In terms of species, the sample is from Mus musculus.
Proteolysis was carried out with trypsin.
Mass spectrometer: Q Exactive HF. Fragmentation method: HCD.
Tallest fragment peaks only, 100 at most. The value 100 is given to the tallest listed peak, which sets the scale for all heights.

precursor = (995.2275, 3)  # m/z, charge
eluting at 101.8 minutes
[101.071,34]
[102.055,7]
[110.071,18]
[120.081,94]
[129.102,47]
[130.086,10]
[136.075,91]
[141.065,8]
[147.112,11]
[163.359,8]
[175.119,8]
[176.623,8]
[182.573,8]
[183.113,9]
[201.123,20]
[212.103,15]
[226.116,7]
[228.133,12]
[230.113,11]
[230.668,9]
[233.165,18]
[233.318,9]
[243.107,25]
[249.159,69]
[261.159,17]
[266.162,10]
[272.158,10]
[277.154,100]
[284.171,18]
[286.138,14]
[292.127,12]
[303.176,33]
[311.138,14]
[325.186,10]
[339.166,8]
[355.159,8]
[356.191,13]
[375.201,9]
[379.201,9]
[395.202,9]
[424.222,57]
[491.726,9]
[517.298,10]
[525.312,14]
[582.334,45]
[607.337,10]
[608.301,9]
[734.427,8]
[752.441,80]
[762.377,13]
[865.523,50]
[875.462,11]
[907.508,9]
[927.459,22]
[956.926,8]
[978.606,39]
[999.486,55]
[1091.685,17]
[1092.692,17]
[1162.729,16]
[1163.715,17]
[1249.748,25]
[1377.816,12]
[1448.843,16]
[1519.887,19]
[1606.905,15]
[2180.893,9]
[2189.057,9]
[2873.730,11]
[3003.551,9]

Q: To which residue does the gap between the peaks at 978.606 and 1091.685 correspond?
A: Taking the difference yields 113.079, in agreement with leucine or isoleucine (L/I), residue mass 113.084.

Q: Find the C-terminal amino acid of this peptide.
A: K, lysine.

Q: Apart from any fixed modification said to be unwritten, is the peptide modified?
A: Negative.

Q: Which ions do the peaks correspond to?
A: 147.112 -> y1 +K; 284.171 -> y2 +H; 525.312 -> y4 +LQ; 582.334 -> y5 +G; 752.441 -> y7 +GI; 865.523 -> y8 +L; 978.606 -> y9 +L; 1091.685 -> y10 +L; 1162.729 -> y11 +A; 1249.748 -> y12 +S; 1377.816 -> y13 +Q; 1448.843 -> y14 +A; 1519.887 -> y15 +A; 277.154 -> b2 +LY; 424.222 -> b3 +F; 129.102 -> y1-H2O; 130.086 -> y1-NH3; 266.162 -> y2-H2O; 395.202 -> y3-NH3; 762.377 -> b6-NH3; 875.462 -> b7-NH3; 249.159 -> a2; 183.113 -> internal LS-H2O; 201.123 -> internal LS; 212.103 -> internal SAA-H2O; 228.133 -> internal LN; 230.113 -> internal SAA; 233.165 -> internal FL-CO; 243.107 -> internal NQ; 261.159 -> internal FL; 272.158 -> internal LSA; 286.138 -> internal LGD; 311.138 -> internal YF; 356.191 -> internal LNQ; 375.201 -> internal FLN; 101.071 -> imm(Q); 110.071 -> imm(H); 120.081 -> imm(F); 136.075 -> imm(Y); 1092.692 -> y10 isotope

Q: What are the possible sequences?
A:
1. LYFLNQLGDLSLSAAQSALLLGIGLQHK (confidence 99%)

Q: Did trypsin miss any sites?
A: Zero.

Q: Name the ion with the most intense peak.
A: Assignment for m/z 277.154: b2, i.e. the first 2 residues (LY), charge 1+.

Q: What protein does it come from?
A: RNA cytidine acetyltransferase (Nat10, Q8K224), residues 848 to 875.

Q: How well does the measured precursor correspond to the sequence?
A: Computed m/z 995.2254, giving +2.2 ppm error.